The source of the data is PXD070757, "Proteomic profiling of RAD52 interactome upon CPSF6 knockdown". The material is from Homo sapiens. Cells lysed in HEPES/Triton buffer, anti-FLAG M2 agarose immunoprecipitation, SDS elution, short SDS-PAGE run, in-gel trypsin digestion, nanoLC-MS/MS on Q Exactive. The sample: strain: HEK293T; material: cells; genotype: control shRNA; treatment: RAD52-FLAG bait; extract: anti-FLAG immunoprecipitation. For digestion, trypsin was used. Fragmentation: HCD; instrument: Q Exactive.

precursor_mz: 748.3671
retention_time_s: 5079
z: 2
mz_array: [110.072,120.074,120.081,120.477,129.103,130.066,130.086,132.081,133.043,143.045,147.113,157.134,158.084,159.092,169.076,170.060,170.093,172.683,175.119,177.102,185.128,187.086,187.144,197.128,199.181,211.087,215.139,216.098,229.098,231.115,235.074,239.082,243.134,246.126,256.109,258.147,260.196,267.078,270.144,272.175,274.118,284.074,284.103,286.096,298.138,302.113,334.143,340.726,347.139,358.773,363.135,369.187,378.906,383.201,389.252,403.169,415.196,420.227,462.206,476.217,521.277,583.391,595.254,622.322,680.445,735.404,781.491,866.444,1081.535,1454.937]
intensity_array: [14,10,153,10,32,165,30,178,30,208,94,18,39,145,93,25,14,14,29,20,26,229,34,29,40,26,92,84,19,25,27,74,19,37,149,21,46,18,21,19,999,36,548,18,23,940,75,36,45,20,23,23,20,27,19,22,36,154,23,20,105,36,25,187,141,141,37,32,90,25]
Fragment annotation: y1 at 147.11, y2 at 260.20, y3 at 420.23, y4 at 521.28, y5 at 622.32, y6 at 735.40, y7 at 866.44, y9 at 1081.54, b2 at 302.11, b3 at 415.20, y1-H2O at 129.10, y1-NH3 at 130.09, b2-H2O at 284.10, a2 at 274.12, int(IT-CO) at 187.14, int(IT-H2O) at 197.13, int(IT) at 215.14, int(TN) at 216.10, int(TNM) at 347.14, int(TTC[Carbamidomethyl]) at 363.14, int(ITTC[Carbamidomethyl]) at 476.22, imm. C(cam) at 133.04, imm. W at 159.09
Proposed peptide: DWITNMITTC[Carbamidomethyl]LK
Est. probability: 98%
Formula: C65H106N16O20S2
Share of listed intensity explained: 63%
Taxon: Homo sapiens
Observed mass: 1494.720 Da
Stretches of unproven order: D1-W2, T4-N5
Probably co-isolated: M[Oxidation]SVQPTVSLGGFEITPPVVLR [z=3] - y1 at 175.12, b2 at 235.07, b3 at 334.14, y5 at 583.39, y6 at 680.45, y7 at 781.49